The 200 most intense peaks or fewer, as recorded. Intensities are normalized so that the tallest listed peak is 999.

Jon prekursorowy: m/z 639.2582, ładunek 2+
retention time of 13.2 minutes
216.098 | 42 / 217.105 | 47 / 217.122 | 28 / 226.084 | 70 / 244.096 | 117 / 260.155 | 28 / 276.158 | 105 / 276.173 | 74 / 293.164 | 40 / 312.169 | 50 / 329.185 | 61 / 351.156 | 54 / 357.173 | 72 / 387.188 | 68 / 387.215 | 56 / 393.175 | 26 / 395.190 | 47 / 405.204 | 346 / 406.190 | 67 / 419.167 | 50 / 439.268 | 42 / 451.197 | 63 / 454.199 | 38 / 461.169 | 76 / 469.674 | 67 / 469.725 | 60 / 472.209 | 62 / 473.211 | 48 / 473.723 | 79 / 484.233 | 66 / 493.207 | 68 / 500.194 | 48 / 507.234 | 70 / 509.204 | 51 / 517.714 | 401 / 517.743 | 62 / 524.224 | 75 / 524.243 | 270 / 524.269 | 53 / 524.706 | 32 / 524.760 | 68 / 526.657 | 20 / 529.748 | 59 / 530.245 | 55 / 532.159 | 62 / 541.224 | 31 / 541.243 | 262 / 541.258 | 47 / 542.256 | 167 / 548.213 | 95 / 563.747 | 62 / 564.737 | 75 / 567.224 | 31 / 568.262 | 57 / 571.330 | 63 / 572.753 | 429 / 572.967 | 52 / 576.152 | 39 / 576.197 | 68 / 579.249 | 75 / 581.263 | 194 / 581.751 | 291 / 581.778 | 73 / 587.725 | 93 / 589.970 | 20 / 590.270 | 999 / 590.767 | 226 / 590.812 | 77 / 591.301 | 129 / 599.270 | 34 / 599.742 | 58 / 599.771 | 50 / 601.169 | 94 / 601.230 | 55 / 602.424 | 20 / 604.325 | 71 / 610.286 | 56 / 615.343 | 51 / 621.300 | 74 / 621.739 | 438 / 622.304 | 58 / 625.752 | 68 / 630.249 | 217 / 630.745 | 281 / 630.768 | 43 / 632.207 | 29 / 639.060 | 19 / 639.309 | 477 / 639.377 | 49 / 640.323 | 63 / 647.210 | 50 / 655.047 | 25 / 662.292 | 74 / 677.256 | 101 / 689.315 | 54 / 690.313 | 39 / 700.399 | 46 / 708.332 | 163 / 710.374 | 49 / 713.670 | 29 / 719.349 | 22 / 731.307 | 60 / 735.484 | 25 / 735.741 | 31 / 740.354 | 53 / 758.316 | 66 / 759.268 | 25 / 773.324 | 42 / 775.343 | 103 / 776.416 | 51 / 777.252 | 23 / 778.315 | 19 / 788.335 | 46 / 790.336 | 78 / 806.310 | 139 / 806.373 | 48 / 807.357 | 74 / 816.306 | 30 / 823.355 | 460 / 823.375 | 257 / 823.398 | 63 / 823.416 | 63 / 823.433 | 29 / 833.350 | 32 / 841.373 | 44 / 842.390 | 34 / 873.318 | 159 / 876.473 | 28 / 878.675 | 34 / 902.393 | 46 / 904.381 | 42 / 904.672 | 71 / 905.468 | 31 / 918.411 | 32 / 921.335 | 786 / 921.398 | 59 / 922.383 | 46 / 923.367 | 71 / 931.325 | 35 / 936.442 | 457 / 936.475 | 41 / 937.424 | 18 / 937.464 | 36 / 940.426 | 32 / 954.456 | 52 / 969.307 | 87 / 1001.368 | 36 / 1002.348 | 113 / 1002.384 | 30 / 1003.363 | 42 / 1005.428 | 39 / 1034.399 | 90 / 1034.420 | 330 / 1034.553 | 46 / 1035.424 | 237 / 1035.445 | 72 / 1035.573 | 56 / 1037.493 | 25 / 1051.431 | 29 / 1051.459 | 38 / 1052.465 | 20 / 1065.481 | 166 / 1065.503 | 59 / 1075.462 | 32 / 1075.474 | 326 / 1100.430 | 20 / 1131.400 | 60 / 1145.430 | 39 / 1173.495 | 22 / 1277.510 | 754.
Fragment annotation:
y2	276.16
y3	405.20
y4	542.26
y6	806.31
y7	921.34
y7(2+)	461.17
y8	1034.42
y8(2+)	517.71
b2	244.10
b3	357.17
b4	472.21
b7	873.32
b8	1002.35
b9	1131.40
y3-18	387.19
y4-18	524.24
y5-18	621.30
y6-98	708.33
y7-98	823.36
y8-98	936.44
y8-17(2+)	509.20
y9-98	1065.48
y9-18	1145.43
b2-18	226.08
b4-18	454.20
b5-98	541.22
b7-98	775.34
b8-98	904.38
a2	216.10
a3	329.19
parent-98(2+)	590.27
parent-18(2+)	630.25
parent-17(2+)	630.75
parent	1277.51
int. PHEE	493.21
parent-98(2+)+i	590.77
y5-18+i	622.30
y8+i	1035.42
Putative IDs:
1) NELDS[+79.9663]PHEEK (0.99)
Modifications: phosphorylation on S5
Molecular formula: C49H77N14O24P
Calculated mass: 1276.4973 Da
Precursor error: +3.6 ppm
Explained intensity: 47%
Backbone bonds with an ion: 7 of 9
Measured neutral mass: 1276.502 Da
Residues whose order the peaks leave open: N1-E2, S5-P6

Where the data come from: The biological material was derived from Homo sapiens. Digest: trypsin.